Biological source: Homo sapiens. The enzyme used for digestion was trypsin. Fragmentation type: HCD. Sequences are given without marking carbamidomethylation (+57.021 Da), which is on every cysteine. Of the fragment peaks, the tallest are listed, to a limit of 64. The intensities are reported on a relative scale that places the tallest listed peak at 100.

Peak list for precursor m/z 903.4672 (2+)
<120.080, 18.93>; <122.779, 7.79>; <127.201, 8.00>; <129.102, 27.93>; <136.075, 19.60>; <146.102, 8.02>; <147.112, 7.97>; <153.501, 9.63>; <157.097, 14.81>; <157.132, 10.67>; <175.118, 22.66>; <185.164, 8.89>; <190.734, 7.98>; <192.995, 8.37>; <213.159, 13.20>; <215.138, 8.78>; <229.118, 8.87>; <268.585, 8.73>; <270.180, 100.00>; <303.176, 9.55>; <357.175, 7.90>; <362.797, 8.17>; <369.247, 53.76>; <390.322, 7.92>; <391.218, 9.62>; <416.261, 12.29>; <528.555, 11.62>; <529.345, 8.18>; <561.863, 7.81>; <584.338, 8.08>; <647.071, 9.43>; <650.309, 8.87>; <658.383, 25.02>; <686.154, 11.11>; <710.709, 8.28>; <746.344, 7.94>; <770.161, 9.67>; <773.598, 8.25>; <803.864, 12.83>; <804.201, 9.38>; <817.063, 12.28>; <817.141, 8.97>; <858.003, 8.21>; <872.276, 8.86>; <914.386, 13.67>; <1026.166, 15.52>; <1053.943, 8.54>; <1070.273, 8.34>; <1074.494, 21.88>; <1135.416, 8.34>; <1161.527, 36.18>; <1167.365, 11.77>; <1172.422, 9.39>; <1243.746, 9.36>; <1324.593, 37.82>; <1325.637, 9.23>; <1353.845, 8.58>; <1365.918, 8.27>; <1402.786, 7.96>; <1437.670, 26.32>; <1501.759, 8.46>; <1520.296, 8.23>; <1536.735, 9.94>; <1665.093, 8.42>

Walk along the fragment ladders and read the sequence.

The precursor at m/z 903.4672, charge 2+, has a neutral mass of 1804.920 Da.

y ions in order from the C-terminus, measured from water plus a proton (19.018):
y1 175.118: +156.100 = R
y2 303.176: +128.058 = Q
y3 416.261: +113.085 = L/I
y4 529.345: +113.084 = L/I
y5 658.383: +129.038 = E
y ion 1074.494: +416.111 = residues left unassigned
y ion 1161.527: +87.033 = S
y ion 1324.593: +163.066 = Y
y ion 1437.670: +113.077 = L/I
y ion 1536.735: +99.065 = V
Remaining mass between the last y ion and MH+: 269.19 = possibly L/I + R (order not shown)

The b-ion series, read from the N-terminus, with a start of 1.007 (one proton):
b ion 157.097: +156.090 = possibly R, or G + V (order not shown)
b ion 270.180: +113.083 = L/I
b ion 369.247: +99.067 = V

Reading, N- to C-terminus: {156.090}LVLYS{416.111}ELLQR (unresolved stretches are given as masses). Any L could be I.

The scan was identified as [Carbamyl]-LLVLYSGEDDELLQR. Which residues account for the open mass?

[Carbamyl]-L accounts for the 156.090 gap (calc. 156.090).
GEDD accounts for the 416.111 gap (calc. 416.118).
The whole peptide comes to 1804.921 Da, against 1804.920 measured.

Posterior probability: 99%
Fragment assignments: 129.10 -> a1, 136.08 -> Y immonium, 157.10 -> b1, 175.12 -> y1, 185.16 -> internal LV-CO, 213.16 -> internal LV, 270.18 -> b2, 303.18 -> y2, 369.25 -> b3, 416.26 -> y3, 529.35 -> y4, 658.38 -> y5, 1074.49 -> y9, 1161.53 -> y10, 1324.59 -> y11, 1437.67 -> y12, 1536.74 -> y13